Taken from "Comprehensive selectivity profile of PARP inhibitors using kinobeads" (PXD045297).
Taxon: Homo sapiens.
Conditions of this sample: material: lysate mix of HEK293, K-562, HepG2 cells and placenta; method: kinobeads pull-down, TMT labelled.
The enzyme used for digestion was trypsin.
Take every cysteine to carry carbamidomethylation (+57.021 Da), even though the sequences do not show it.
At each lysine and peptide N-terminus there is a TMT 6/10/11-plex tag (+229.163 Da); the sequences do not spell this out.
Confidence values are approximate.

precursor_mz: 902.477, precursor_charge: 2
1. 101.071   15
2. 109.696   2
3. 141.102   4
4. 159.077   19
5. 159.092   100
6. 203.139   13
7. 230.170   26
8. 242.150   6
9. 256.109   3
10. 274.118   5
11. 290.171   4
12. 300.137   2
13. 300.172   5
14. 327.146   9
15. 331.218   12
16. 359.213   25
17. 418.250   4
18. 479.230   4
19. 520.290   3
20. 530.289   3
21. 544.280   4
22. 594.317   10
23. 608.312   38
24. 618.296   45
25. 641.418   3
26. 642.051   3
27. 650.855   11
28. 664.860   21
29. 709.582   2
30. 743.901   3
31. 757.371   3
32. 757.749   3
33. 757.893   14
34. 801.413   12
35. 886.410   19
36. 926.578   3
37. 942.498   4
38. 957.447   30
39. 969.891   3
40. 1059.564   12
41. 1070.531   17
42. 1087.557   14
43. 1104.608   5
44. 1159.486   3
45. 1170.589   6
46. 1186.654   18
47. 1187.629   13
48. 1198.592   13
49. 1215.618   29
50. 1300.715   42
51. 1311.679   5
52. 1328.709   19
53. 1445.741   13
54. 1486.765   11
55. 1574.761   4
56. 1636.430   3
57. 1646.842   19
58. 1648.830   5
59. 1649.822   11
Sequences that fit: {"ESGDREALQLWSAL": "99%"}
Mods: only the fixed ones | Theoretical neutral mass: 1802.9366 Da | Explained intensity: 77% | Bond coverage: 7 of 13 | Cleavage: one end was not made by the enzyme | Order taken from the database: S2-D4, R5-L8, A13-L14
Peak annotations: 159.092 -> immonium W, 618.296 -> b4, 608.312 -> b9++, 957.447 -> b7-NH3, 1215.618 -> b9, 230.170 -> cleaved tag, 359.213 -> b1, 664.860 -> b10++, 886.410 -> b6-NH3, 1328.709 -> b10, 159.077 -> int(SA), 1186.654 -> y10, 1070.531 -> b8-NH3, 101.071 -> immonium Q, 1087.557 -> b8, 757.893 -> b11++, 1187.629 -> a9, 1198.592 -> b9-NH3, 203.139 -> y2, 1445.741 -> y13, 801.413 -> b12++, 331.218 -> a1, 1059.564 -> a8, 242.150 -> int(LQ), 274.118 -> int(WS), 300.172 -> int(LW), 1311.679 -> b10-NH3, 290.171 -> y3, 544.280 -> b8++, 479.230 -> b7-NH3++, 418.250 -> a2, 757.371 -> b5-NH3, 256.109 -> int(WS-H2O)